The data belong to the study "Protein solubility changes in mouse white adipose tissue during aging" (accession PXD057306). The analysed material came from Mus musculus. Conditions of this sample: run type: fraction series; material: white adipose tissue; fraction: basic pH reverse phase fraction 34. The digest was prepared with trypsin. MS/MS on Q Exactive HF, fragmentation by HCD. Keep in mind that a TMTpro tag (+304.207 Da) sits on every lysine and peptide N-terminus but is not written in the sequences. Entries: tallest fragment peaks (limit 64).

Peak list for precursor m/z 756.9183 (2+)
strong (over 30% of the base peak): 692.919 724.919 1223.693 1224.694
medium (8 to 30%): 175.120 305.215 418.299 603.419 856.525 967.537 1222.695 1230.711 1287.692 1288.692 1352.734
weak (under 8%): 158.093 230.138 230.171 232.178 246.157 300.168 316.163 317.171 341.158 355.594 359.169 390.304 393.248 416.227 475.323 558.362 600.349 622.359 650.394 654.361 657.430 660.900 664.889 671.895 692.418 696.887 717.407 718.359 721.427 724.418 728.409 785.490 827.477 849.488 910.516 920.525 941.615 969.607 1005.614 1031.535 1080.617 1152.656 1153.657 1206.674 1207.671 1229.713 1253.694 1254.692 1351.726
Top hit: LGM(+15.99)VQAIM(+15.99)SAR
How sure: very likely, 90%
Mods: oxidation on M3 and oxidation on M8
Mass error: +6.3 ppm
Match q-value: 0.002
Residues the ladder does not order: I7-S9
Annotated peaks: [(724.919, "p-CH4SO 2+"), (418.299, "b1"), (175.120, "y1"), (856.525, "b6-CH4SO"), (305.215, "tag ion"), (390.304, "a1"), (785.490, "b5-CH4SO"), (622.359, "b3"), (728.409, "y7-CH4SO"), (1031.535, "y10-CH4SO"), (827.477, "y8-CH4SO"), (920.525, "b6"), (246.157, "y2"), (475.323, "b2"), (600.349, "y6-CH4SO"), (558.362, "b3-CH4SO"), (316.163, "y3-NH3"), (416.227, "y4-CH4SO"), (969.607, "b7-CH4SO"), (721.427, "b4"), (158.093, "y1-NH3"), (849.488, "b5"), (657.430, "b4-CH4SO")]